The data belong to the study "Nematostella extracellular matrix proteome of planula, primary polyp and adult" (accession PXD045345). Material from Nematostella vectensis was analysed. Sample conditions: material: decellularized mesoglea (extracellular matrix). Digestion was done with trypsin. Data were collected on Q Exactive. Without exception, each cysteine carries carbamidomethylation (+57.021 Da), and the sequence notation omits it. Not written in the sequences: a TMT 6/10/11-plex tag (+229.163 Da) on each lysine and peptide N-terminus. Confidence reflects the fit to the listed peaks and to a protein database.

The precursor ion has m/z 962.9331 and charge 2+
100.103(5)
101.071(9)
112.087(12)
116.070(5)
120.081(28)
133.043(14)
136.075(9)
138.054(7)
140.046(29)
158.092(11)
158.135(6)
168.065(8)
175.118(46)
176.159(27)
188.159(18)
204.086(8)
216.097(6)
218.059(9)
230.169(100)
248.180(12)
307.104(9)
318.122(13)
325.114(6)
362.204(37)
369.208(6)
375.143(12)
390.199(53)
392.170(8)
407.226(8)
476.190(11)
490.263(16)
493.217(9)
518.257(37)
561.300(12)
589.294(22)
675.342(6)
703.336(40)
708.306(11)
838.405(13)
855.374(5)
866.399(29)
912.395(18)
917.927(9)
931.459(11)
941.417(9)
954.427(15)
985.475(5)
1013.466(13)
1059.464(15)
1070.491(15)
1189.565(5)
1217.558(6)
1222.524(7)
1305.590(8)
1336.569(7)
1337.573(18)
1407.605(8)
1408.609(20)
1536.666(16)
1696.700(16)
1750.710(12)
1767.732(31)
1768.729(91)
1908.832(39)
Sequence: CQANYFGFSQTGCR
Match probability: 99%
Modified residues: only the fixed ones
Chemical formula: C79[13C]4H122N23[15N]O25S2
Calculated monoisotopic mass: 1923.8559 Da
Precursor mass error: -2.2 ppm
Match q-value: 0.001
Source protein: Laminin subunit gamma-1 (NEMVEDRAFT_v1g119462, A7SIF3)
Order not shown by the fragments: S9-Q10, G12-C13
Identified fragments:
  175.118 y1
  392.170 y3
  493.217 y4
  708.306 y6
  855.374 y7
  912.395 y8
  1059.464 y9
  1222.524 y10
  1336.569 y11
  1407.605 y12
  390.199 b1
  518.257 b2
  589.294 b3
  703.336 b4
  866.399 b5
  1013.466 b6
  1070.491 b7
  1217.558 b8
  158.092 y1-17
  318.122 y2-17
  375.143 y3-17
  476.190 y4-17
  362.204 a1
  490.263 a2
  561.300 a3
  675.342 a4
  838.405 a5
  985.475 a6
  1189.565 a8
  954.427 parent-17(2+)
  216.097 internal SQ
  218.059 internal GC
  101.071 imm. Q
  112.087 imm. R-17
  120.081 imm. F
  133.043 imm. C(cam)
  136.075 imm. Y
  230.169 cleaved tag